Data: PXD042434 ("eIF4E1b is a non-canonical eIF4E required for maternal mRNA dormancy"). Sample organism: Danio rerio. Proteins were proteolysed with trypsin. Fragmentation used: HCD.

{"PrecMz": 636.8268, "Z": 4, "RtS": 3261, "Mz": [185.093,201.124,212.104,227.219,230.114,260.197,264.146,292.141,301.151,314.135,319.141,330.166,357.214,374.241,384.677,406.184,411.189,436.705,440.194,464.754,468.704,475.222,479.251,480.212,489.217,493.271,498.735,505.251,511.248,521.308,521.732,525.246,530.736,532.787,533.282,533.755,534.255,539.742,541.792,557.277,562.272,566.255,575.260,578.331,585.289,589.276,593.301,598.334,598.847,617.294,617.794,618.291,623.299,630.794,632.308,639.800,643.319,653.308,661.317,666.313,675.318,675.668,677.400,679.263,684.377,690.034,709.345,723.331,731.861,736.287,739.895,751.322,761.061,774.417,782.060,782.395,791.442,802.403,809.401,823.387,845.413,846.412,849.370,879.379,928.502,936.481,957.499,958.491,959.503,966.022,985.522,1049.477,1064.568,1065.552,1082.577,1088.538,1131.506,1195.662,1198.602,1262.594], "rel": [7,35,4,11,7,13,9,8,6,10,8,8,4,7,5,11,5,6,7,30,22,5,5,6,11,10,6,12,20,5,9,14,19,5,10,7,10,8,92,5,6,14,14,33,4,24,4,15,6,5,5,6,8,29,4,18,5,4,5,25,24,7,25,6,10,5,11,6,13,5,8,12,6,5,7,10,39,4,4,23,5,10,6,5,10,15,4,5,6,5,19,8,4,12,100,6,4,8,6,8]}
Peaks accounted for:
mz,ion
260.197,y2 +IK
374.241,y3 +N
521.308,y4 +F
578.331,y5 +G
677.400,y6 +V
791.442,y7 +N
928.502,y8 +H
464.754,y8^2
985.522,y9 +G
493.271,y9^2
1082.577,y10 +P
541.792,y10^2
1195.662,y11 +L
598.334,y11^2
684.377,y13^2 +TA
966.022,y18^2
690.034,y19^3 +H
782.060,y21^3 +EM[Oxidation]
201.124,b2 +SI
330.166,b3 +E
751.322,b6 +M[Oxidation]HH
879.379,b7 +Q
440.194,b7^2
468.704,b8^2 +G
1049.477,b9 +L
525.246,b9^2
589.276,b10^2 +Q
639.800,b11^2 +T
675.318,b12^2 +A
731.861,b13^2 +L
585.289,b16^3 +PGH
623.299,b17^3 +N
357.214,y3-17
774.417,y7-17
1065.552,y10-17
533.282,y10-17^2
739.895,y14-17^2
957.499,y18-17^2
630.794,b11-18^2
666.313,b12-18^2
723.331,a6
212.104,int. QT-18
230.114,int. QT
292.141,int. PGH
301.151,int. QTA
319.141,int. GFN
406.184,int. PGHN
505.251,int. PGHNV
562.272,int. PGHNVG
782.395,y21^3+i
Potential peptides:
#1 SIEM[Oxidation]HHQGLQTALPGHNVGFNIK [high, 99%]
Modified residues: oxidation on M4 | Mass error: +3.0 ppm | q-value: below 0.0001 | Source protein: Elongation factor 1-alpha (eef1a1l3, Q7ZWA1) | Taxon: Danio rerio | Observed mass: 2543.278 Da | Order not fixed by the main ion series: S1-I2, I22-K23